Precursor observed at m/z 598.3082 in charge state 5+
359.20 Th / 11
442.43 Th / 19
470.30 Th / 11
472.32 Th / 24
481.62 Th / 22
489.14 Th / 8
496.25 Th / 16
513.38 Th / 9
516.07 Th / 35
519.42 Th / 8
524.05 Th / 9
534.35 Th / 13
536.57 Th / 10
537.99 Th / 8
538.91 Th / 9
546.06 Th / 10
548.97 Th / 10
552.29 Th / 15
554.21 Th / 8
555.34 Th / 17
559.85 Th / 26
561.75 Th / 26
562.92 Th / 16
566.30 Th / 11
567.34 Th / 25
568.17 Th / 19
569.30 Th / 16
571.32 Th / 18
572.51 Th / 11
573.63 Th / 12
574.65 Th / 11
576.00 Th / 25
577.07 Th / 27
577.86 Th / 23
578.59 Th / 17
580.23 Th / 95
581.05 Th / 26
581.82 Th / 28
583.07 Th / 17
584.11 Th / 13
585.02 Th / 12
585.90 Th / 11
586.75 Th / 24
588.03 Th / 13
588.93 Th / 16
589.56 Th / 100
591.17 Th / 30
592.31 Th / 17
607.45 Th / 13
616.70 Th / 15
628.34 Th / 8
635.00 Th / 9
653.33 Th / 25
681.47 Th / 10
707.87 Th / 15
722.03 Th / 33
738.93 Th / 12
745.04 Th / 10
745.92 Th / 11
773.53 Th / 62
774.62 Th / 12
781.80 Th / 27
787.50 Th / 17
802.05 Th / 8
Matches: {"[TMTpro]-HSVQQFHHHPSTALHGESVAHSPR": 0.99}
PTMs: a TMTpro tag on the N-terminus
Chemical formula: C124[13C]7H196N42[15N]2O37
Monoisotopic mass: 2986.4984 Da
Bonds covered: 6 of 23
Protein's organism: Homo sapiens
Observed mass: 2986.505 Da
Stretches of unproven order: H1-V3, Q4-H9, P10-S11, T12-V19, S22-R24
Explained peaks: y3 359.20, y4 496.25, y5 567.34, y13++ 681.47, y15++ 773.53, b3 628.34, b9++ 722.03, y15+++ or b6++ 516.07

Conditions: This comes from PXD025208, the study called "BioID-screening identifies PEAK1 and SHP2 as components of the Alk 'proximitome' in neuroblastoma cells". The sample comes from Homo sapiens. Recorded for this sample: strain: neuroblastoma cell line expressing inducible ALK-BirA*; material: cells; extract: streptavidin pull-down of biotinylated proteins. The proteins were cleaved with trypsin. Spectra were acquired by CID fragmentation; the instrument was Orbitrap Fusion Lumos. Low-resolution MS/MS; allow 0.5 m/z on fragment masses.